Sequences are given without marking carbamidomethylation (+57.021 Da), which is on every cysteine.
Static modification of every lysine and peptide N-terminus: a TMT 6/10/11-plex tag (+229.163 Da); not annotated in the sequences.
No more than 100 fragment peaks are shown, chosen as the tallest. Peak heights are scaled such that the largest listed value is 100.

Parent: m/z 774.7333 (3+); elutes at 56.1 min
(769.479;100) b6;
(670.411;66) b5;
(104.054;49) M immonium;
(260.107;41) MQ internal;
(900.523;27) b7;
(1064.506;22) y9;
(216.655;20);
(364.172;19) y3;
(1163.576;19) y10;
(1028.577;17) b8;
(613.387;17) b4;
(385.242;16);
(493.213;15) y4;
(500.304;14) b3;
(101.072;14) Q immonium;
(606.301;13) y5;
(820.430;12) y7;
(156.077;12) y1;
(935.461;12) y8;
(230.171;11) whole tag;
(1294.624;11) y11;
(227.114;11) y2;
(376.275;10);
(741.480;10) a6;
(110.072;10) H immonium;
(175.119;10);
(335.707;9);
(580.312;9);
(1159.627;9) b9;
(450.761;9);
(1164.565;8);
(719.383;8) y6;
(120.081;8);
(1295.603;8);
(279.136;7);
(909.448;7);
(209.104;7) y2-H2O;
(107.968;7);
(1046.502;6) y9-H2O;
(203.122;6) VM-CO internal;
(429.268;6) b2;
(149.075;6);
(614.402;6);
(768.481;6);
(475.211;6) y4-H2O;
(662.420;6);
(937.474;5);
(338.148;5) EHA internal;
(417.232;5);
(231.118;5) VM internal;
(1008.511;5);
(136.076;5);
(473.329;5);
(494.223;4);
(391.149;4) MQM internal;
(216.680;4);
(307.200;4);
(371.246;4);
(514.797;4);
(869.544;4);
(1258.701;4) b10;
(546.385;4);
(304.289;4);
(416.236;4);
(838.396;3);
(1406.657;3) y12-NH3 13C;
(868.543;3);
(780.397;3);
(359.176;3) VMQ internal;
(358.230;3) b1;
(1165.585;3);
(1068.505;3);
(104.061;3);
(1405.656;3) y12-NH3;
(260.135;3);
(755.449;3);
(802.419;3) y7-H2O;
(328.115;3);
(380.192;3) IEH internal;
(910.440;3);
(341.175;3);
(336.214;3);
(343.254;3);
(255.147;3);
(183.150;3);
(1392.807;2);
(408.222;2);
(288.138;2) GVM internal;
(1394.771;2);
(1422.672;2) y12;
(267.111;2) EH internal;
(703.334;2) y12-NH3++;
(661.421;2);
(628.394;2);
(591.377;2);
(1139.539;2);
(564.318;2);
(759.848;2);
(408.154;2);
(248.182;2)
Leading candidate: QAALGVMQMVEDTLIEHAH, 0.99
Chemical formula: C97[13C]4H165N26[15N]O31S2
Calculated mass: 2321.1711 Da
Share of listed intensity explained: 69%
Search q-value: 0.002
Protein: Insulin-degrading enzyme (Ide, P35559)
Residues: 736-754
Cleavage: one end was not made by the enzyme
Order taken from the database: none

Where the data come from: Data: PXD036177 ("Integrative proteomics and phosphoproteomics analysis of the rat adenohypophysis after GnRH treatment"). Species of origin: Rattus norvegicus. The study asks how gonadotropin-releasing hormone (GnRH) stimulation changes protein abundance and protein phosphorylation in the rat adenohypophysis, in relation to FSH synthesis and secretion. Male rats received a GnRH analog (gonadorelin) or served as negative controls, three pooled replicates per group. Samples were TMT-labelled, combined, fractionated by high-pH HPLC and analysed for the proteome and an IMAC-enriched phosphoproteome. Recorded for this sample: material: adenohypophysis; multiplexed conditions: negative control and GnRH (gonadorelin) treated. Protein digestion was performed with trypsin. How were the spectra acquired? On Q Exactive HF, using HCD.